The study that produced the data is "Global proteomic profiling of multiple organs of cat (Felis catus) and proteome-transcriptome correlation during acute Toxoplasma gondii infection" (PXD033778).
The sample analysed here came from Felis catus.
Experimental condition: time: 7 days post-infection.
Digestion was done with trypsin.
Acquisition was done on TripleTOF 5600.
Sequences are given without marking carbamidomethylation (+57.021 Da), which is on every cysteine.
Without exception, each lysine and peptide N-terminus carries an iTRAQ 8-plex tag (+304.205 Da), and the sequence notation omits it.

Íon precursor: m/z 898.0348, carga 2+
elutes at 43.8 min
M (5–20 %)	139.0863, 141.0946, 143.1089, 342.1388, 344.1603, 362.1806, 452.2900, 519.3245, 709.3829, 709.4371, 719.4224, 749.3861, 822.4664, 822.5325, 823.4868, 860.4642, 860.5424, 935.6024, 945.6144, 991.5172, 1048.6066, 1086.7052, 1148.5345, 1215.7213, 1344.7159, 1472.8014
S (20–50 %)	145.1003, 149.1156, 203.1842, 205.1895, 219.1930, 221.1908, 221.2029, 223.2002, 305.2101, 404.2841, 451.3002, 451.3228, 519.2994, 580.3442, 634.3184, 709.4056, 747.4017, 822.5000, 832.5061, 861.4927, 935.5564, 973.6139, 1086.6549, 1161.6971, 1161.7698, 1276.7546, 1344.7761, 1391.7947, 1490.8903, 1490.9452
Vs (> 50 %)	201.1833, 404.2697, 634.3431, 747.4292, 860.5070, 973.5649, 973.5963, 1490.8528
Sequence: VDDLLIIEEK, probability 99%
Modified residues: only the fixed ones
Elemental formula: C67[13C]14H139N17[15N]2O25
Calculated monoisotopic mass: 1794.0600 Da
Mass error: -2.8 ppm
Intensity explained: 36%
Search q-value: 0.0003
Protein: AAA+ ATPase domain-containing protein (DYNC1H1, A0ABI7XU61)
Observed mass: 1794.055 Da
Residues whose order the peaks leave open: none
Peak annotations:
- 404.2841: b1
- 451.3228: y1
- 519.2994: b2
- 634.3431: b3
- 709.4056: y3
- 747.4292: b4
- 822.5000: y4
- 860.5070: b5
- 935.5564: y5
- 973.5963: b6
- 1086.6549: b7
- 1161.7698: y7
- 1215.7213: b8
- 1276.7546: y8
- 1344.7761: b9
- 1391.7947: y9